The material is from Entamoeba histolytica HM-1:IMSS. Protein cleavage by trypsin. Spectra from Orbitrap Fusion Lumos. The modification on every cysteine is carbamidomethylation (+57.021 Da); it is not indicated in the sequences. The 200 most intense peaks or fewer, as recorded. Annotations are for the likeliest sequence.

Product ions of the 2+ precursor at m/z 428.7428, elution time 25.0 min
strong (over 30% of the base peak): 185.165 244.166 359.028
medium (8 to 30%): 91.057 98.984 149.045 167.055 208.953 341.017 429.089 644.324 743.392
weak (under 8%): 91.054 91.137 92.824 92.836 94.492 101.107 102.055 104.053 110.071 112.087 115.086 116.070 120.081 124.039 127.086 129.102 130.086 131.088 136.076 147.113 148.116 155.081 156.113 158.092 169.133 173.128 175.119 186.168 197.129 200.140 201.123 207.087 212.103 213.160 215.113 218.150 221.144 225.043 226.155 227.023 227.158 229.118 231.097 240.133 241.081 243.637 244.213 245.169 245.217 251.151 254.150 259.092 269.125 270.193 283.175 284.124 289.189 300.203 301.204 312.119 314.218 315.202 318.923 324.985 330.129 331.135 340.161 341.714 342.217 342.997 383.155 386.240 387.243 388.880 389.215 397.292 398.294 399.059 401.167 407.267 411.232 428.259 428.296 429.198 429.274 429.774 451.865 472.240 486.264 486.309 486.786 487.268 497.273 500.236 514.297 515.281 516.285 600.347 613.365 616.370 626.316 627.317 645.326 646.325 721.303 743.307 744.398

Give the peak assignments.
147.113 y1
244.166 y2
315.202 y3
386.240 y4
515.281 y5
644.324 y6
743.392 y7
213.160 b2
129.102 y1-H2O
130.086 y1-NH3
226.155 y2-H2O
497.273 y5-H2O
626.316 y6-H2O
185.165 a2
240.133 int. AAP
312.119 int. EEA-H2O
330.129 int. EEA
401.167 int. EEAA
429.198 int. VEEA
101.107 imm K
102.055 imm E
148.116 y1 iso1
186.168 a2 iso1
227.158 y2-H2O iso1
245.169 y2 iso1
331.135 int. EEA iso1
387.243 y4 iso1
516.285 y5 iso1
627.317 y6-H2O iso1
645.326 y6 iso1
646.325 y6 iso2
744.398 y7 iso1

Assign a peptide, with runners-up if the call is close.
IVEEAAPK
Confidence in the match: 99%